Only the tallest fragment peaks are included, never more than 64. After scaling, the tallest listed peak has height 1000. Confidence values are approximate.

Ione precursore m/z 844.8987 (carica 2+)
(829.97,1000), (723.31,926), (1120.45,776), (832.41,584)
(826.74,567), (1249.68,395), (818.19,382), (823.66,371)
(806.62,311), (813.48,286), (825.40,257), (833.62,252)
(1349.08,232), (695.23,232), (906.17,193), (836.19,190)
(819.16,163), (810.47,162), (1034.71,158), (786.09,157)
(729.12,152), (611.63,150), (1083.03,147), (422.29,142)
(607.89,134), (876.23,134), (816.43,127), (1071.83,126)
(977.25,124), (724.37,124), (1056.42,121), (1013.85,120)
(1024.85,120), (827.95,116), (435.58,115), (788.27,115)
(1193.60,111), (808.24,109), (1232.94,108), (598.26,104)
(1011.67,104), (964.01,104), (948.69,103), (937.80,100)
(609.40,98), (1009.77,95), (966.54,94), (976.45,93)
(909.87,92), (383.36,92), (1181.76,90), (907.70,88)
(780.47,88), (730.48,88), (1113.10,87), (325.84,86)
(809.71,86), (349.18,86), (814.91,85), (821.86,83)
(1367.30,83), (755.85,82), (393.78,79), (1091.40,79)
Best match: ENPVEGSYTNYLFR
Conf.: near certain
Mass error: -0.8 ppm | Matched intensity: 27% | Backbone bonds with an ion: 8 of 13 | Protein match: Histidine biosynthesis bifunctional protein HisIE (hisI, A0A4P9C985) | Species: Eubacterium maltosivorans | Precursor neutral mass: 1687.783 Da | Order not shown by the fragments: P3-V4, G6-S7, T9-N10, L12-R14
Marked peaks:
- y3, 435.58
- y6, 813.48
- y7, 976.45
- y9, 1120.45
- y10, 1249.68
- y12^2+, 723.31
- y13^2+, 780.47
- b10, 1091.40
- b4-H2O, 422.29
- b6-NH3, 609.40
- y4 or a6, 598.26
- precursor-H2O^2+, 836.19

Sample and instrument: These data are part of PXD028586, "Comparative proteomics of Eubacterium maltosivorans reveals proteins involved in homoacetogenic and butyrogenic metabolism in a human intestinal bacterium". The sample was taken from Eubacterium maltosivorans. Experimental condition: material: cells; time: late exponential phase. Proteins were cut into peptides with trypsin. MS instrument: LTQ Orbitrap | fragmentation: CID. Expect fragment mass errors of up to 0.5 m/z.